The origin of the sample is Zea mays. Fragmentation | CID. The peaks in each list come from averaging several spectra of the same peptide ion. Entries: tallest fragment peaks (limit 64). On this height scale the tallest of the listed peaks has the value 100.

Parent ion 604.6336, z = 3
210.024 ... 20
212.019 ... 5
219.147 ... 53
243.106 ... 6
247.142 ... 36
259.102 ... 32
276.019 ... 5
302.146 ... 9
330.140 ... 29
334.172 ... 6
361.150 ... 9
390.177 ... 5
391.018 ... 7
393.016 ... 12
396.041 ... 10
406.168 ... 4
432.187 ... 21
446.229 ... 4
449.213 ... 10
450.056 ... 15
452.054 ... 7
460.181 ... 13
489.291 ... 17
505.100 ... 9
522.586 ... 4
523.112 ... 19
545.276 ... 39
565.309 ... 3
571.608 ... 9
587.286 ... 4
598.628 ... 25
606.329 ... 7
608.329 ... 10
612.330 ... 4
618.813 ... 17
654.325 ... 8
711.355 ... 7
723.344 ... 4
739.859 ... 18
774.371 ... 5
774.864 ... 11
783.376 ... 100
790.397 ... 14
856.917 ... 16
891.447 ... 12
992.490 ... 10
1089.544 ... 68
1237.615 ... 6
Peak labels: 489.291 (y3) | 790.397 (y5) | 891.447 (y6) | 446.229 (y6²⁺) | 992.490 (y7) | 1089.544 (y8) | 545.276 (y8²⁺) | 618.813 (y9²⁺) | 654.325 (y10²⁺) | 711.355 (y11²⁺) | 739.859 (y12²⁺) | 783.376 (y13²⁺) | 522.586 (y13³⁺) | 856.917 (y14²⁺) | 571.608 (y14³⁺) | 247.142 (b2) | 334.172 (b3) | 723.344 (b7) | 587.286 (y4-NH3) | 774.371 (y13-H2O²⁺) | 774.864 (y13-NH3²⁺) | 219.147 (a2) | 598.628 (parent-H2O³⁺) | 243.106 (int GNA) | 259.102 (int SGN) | 330.140 (int SGNA) | 390.177 (int GNAF) | 406.168 (int FSGN)
Interpretation: VFSGNAFPTTWDWKR (very high)
Modified residues: none | Formula: C86H118N22O22 | Calculated mass: 1810.8791 Da | Explained intensity: 74% | Bonds covered: 11 of 14